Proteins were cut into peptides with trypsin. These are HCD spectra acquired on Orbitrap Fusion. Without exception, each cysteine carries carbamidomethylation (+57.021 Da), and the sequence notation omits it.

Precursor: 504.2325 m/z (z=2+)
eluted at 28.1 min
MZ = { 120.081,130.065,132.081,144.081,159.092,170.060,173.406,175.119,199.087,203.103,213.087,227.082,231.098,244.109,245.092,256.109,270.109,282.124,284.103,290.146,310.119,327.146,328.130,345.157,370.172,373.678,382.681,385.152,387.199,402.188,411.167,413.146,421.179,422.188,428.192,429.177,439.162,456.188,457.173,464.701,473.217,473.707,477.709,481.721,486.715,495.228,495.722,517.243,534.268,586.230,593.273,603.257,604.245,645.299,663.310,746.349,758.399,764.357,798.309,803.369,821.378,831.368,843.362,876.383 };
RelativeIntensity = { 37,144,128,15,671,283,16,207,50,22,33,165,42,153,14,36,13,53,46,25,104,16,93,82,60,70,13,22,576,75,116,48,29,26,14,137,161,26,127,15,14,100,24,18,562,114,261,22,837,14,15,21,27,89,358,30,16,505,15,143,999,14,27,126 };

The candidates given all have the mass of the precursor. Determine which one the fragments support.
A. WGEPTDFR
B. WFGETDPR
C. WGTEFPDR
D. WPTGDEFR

Option C. A count of matched b and y ions gives 5 for A, 3 for B, 10 for C and 2 for D.

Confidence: 0.99
Interpreted peaks:
imm. F	120.08
imm. W	159.09
y1	175.12
int(TE-CO)	203.10
int(PD)	213.09
int(TE)	231.10
b2	244.11
y2	290.15
b3-H2O	327.15
b3	345.16
y3-NH3	370.17
y6-H2O 2+	373.68
y6 2+	382.68
y3	387.20
y7-H2O 2+	402.19
b4-H2O	456.19
prec-H2O 2+	495.23
prec-NH3 2+	495.72
y4-NH3	517.24
y4	534.27
b5-H2O	603.26
y5-H2O	645.30
y5	663.31
y6-H2O	746.35
y6	764.36
y7-H2O	803.37
y7	821.38